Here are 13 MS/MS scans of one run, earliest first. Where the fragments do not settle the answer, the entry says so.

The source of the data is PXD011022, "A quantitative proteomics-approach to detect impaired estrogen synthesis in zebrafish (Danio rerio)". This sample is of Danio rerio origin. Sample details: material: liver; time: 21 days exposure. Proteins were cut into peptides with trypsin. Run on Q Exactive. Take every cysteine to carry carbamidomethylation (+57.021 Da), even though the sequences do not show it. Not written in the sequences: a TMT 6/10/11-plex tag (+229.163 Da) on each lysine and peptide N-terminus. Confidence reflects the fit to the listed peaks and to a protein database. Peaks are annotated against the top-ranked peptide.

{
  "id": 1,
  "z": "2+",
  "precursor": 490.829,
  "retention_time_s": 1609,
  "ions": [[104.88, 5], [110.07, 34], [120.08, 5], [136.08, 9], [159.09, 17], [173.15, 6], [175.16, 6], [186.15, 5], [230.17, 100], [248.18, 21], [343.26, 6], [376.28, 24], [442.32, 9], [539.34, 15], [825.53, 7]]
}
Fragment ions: -
Possible identities: unidentified

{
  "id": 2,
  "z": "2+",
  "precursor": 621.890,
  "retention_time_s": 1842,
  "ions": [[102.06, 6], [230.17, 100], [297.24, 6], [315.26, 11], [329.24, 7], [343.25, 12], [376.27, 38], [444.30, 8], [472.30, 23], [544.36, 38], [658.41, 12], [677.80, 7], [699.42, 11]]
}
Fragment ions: 376.27 -> y1+; 544.36 -> y3+; 658.41 -> y4+; 343.25 -> b1+; 472.30 -> b2+; 699.42 -> b4+; 315.26 -> a1+; 444.30 -> a2+; 102.06 -> imm E; 230.17 -> cleaved tag
Possible identities:
#1 LELNPAK, strong

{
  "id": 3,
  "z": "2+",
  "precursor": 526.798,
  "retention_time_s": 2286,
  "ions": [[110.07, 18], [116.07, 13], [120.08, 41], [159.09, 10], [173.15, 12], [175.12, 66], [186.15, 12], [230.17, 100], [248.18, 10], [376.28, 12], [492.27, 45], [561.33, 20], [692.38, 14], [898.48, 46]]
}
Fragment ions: 175.12 -> y1+; 561.33 -> y5+; 492.27 -> b2+; 692.38 -> b4+; 120.08 -> imm F; 230.17 -> cleaved tag
Possible identities:
#1 FDLSSVR, weak

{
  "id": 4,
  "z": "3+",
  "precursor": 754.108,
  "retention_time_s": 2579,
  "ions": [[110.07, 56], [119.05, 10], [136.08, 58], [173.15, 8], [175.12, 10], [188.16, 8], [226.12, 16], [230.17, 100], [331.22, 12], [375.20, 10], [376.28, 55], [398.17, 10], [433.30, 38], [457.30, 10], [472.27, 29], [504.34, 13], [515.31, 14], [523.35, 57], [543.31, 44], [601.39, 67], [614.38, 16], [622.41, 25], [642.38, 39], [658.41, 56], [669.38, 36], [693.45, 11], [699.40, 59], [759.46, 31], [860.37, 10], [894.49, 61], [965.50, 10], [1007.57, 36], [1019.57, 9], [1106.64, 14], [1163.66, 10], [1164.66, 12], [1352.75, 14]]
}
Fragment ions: -
Possible identities: not identified
Seems to contain ions of: GANAVGYTNYPDNAVFK [z=3] - 376.28 -> y1+; 472.27 -> b3+; 523.35 -> y2+; 543.31 -> b4+; 622.41 -> y3+; 642.38 -> b5+; 693.45 -> y4+; 699.40 -> b6+; 1019.57 -> y7+

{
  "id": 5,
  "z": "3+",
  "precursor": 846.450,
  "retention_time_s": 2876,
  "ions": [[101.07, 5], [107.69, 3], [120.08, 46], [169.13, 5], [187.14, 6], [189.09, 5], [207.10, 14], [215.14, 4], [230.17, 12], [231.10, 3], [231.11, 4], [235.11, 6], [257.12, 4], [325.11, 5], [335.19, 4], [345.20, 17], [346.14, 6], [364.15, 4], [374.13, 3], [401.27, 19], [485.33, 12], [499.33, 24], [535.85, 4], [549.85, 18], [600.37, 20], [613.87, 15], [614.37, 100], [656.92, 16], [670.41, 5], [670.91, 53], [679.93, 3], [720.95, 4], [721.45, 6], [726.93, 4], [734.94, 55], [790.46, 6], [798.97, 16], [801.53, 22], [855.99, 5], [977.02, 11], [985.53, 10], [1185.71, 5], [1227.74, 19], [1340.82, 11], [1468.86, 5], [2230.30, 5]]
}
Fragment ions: -
Possible identities: unknown

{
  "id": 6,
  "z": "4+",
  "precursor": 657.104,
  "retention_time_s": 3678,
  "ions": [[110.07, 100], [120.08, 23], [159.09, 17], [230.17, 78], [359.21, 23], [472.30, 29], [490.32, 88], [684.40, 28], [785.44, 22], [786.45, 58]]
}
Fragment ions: 490.32 -> y2+; 359.21 -> b1+; 472.30 -> b2+; 110.07 -> imm H; 230.17 -> cleaved tag
Possible identities:
#1 ELQEGLQDTKHGDPENK, weak

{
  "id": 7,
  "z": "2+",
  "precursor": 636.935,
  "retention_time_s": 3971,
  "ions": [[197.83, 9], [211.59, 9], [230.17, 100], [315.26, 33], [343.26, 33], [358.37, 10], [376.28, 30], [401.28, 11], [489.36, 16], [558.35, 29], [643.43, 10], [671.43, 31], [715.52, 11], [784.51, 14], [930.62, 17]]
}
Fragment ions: 376.28 -> y1+; 489.36 -> y2+; 715.52 -> y4+; 930.62 -> y6+; 343.26 -> b1+; 558.35 -> b3+; 671.43 -> b4+; 784.51 -> b5+; 315.26 -> a1+; 643.43 -> a4+; 230.17 -> cleaved tag
Possible identities:
#1 LNTLLIK, weak
#2 INTLLIK, weak

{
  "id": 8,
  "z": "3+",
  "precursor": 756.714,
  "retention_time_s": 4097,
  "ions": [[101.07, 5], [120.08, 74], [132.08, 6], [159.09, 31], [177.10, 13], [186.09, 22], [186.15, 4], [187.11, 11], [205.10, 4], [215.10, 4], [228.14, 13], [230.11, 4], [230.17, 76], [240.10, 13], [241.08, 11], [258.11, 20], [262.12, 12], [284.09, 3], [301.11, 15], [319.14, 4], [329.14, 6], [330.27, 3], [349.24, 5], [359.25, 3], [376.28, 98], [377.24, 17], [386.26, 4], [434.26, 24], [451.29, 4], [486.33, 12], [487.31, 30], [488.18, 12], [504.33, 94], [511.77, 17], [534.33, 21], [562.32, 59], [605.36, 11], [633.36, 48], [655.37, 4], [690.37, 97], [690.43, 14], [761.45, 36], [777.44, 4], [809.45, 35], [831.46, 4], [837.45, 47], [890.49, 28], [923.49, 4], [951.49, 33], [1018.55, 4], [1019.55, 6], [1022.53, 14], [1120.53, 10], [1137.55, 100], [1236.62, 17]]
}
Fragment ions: -
Possible identities: not identified

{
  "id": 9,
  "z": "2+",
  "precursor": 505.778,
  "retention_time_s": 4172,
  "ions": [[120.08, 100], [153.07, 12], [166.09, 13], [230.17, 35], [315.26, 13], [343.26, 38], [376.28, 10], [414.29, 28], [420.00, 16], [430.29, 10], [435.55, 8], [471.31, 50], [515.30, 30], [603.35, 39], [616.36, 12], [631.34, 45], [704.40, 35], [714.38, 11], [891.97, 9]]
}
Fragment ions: -
Possible identities: unassigned

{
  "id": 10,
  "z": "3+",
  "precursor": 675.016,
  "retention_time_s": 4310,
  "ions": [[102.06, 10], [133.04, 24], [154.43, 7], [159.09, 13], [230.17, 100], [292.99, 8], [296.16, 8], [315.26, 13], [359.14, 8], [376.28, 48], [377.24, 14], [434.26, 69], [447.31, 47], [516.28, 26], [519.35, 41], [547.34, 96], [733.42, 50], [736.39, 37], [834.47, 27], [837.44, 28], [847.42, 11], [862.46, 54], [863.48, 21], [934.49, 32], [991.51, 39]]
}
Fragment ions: -
Possible identities: unidentified

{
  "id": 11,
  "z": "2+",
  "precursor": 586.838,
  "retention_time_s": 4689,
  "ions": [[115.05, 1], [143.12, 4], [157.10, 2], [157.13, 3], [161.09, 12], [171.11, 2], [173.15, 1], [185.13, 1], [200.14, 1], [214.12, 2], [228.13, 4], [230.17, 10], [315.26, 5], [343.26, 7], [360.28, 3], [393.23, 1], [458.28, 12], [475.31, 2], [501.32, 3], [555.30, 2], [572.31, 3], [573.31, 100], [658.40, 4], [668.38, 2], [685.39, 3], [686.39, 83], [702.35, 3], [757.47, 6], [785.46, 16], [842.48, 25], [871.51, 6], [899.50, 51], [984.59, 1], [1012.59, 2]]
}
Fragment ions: -
Possible identities: no confident match

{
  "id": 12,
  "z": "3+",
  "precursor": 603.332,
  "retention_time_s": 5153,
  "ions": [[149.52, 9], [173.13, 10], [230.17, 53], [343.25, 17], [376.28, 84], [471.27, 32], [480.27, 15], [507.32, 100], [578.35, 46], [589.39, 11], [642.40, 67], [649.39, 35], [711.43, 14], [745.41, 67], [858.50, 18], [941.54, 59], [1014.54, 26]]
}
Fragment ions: -
Possible identities: unidentified

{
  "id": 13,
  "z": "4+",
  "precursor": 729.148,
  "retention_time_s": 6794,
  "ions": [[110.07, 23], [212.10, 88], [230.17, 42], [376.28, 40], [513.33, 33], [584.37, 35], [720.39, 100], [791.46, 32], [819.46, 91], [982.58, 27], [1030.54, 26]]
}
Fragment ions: 376.28 -> y1+; 513.33 -> y2+; 584.37 -> y3+; 982.58 -> y7+; 720.39 -> b4+; 819.46 -> b5+; 1030.54 -> b7+; 791.46 -> a5+; 212.10 -> PN internal; 110.07 -> imm H; 230.17 -> cleaved tag
Possible identities:
#1 FQTNVPNIYAIGDVVAGPMLAHK, strong